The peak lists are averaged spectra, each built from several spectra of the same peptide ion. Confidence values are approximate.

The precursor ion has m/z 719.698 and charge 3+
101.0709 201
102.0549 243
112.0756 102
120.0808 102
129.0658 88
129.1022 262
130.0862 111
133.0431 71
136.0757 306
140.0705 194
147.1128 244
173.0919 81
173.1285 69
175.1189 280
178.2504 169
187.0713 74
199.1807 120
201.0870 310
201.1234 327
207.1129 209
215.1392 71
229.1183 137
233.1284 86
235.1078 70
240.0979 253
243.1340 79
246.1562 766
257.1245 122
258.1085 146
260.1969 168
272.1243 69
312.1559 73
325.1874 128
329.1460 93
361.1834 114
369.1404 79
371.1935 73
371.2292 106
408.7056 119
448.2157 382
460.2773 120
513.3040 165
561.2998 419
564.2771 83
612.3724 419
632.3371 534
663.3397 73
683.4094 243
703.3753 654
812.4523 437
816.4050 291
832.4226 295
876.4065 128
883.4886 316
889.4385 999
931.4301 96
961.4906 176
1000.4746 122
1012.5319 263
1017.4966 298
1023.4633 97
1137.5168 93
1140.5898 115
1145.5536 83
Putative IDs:
#1 KLEAAVAEAEQQGEAALSDAR - 0.99
Modifications: none
Chemical formula: C89H149N27O35
Calculated monoisotopic mass: 2156.0709 Da
Matched intensity: 71%
From protein: Keratin, type II cuticular Hb5 (KRT85, P78386)
Residues: 362-382
Residues whose order the peaks leave open: K1-E3
Identified fragments:
- imm(Q), 101.0709
- imm(E), 102.0549
- internal-EA-CO, 173.0919
- internal-LS-CO, 173.1285
- y1, 175.1189
- internal-GE, 187.0713
- internal-EA, 201.0870
- internal-LS, 201.1234
- internal-LE-CO, 215.1392
- internal-EQ-H2O, 240.0979
- internal-LE, 243.1340
- y2, 246.1562
- internal-QQ, 257.1245
- internal-EQ, 258.1085
- internal-EAA, 272.1243
- internal-AEQ, 329.1460
- y3, 361.1834
- internal-EAAV, 371.1935
- b3, 371.2292
- y4, 448.2157
- b5, 513.3040
- y5, 561.2998
- y11-H2O 2+, 564.2771
- b6, 612.3724
- y6, 632.3371
- b13 2+, 663.3397
- b7, 683.4094
- y7, 703.3753
- b8, 812.4523
- y8, 832.4226
- b9, 883.4886
- y9, 889.4385
- y10-NH3, 1000.4746
- b10, 1012.5319
- y10, 1017.4966
- b11, 1140.5898
- y11, 1145.5536

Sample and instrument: The sample analysed here came from Homo sapiens. Fragmentation | HCD.